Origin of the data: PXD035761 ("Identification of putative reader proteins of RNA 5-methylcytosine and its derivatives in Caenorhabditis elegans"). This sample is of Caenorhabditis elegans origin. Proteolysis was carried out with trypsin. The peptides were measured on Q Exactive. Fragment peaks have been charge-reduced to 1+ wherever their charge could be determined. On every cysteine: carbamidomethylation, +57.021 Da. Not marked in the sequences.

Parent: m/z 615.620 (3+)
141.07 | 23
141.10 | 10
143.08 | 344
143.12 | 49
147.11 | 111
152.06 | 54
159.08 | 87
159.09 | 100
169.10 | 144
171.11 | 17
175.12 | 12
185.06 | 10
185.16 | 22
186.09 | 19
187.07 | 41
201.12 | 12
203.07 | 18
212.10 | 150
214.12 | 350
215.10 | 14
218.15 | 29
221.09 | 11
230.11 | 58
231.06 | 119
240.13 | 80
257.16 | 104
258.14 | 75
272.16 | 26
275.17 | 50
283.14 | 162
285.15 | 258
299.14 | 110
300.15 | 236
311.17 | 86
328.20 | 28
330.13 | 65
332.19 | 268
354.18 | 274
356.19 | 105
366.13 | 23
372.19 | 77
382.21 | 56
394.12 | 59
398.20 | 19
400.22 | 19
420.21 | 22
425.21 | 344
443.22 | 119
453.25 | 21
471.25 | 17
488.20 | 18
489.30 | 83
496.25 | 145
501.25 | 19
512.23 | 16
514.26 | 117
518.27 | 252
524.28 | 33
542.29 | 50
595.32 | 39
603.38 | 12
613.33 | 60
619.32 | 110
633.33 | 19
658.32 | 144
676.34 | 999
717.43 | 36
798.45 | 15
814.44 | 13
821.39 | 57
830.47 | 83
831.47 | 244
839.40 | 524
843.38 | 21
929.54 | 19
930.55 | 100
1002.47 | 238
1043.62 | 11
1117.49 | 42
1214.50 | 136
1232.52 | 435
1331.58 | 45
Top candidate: AAAAASAVN[Deamidated]DYYGTWGQK [0.99]
Backbone bonds with an ion: 16 of 17
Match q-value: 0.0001
Protein's organism: Caenorhabditis elegans
Assignments:
141.07 internal AS-18
143.08 b2
143.12 internal AV-28
147.11 y1
159.08 internal AS
159.09 imm(W)
171.11 internal AV
186.09 internal GQ
203.07 internal N[Deamidated]D-28
212.10 internal AAS-18
214.12 b3
215.10 internal VN[Deamidated]
221.09 internal YG
230.11 internal AAS
231.06 internal N[Deamidated]D
257.16 y2-18
258.14 y2-17
275.17 y2
285.15 b4
328.20 a5
330.13 internal VN[Deamidated]D
332.19 y3
356.19 b5
394.12 internal N[Deamidated]DY
420.21 y7^2
425.21 b6-18
443.22 b6
496.25 b7-18
501.25 y4-17
514.26 b7
518.27 y4
595.32 b8-18
613.33 b8
619.32 y5
658.32 y6-18
676.34 y6
821.39 y7-18
839.40 y7
843.38 b10
1002.47 y8
1117.49 y9
1232.52 y10
1331.58 y11